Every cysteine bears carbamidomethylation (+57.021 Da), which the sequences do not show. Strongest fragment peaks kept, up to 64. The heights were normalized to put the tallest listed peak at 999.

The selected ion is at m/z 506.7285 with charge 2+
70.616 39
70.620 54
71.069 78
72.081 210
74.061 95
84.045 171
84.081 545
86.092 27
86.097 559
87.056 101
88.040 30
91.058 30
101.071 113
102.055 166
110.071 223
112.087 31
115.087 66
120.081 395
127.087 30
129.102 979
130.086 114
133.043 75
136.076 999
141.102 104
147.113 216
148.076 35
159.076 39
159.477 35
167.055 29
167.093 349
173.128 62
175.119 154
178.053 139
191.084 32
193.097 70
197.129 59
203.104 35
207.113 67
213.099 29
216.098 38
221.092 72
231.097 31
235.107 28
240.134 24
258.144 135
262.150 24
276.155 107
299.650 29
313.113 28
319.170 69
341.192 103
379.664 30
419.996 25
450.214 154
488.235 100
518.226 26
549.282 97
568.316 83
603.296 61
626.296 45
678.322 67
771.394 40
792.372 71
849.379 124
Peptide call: YGNEVMGSR
How sure: 99%
Modified residues: none
Monoisotopic mass: 1011.4444 Da
Mass error: -1.9 ppm
From protein: Testican-3 (SPOCK3, Q9BQ16)
Species: Homo sapiens
Precursor neutral mass: 1011.442 Da
Order not fixed by the main ion series: none
Fragment annotation:
- 175.119: y1
- 262.150: y2
- 319.170: y3
- 450.214: y4
- 549.282: y5
- 678.322: y6
- 792.372: y7
- 849.379: y8
- 221.092: b2
- 193.097: a2
- 72.081: imm(V)
- 84.045: imm(E-H2O)
- 87.056: imm(N)
- 102.055: imm(E)
- 112.087: imm(R-NH3)
- 136.076: imm(Y)

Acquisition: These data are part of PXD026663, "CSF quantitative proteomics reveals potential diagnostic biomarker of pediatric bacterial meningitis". The material is from Homo sapiens. Experimental condition: material: cerebrospinal fluid. Digestion protease: trypsin. Analysis was carried out on Q Exactive. Fragment peaks have been charge-reduced to 1+ wherever their charge could be determined.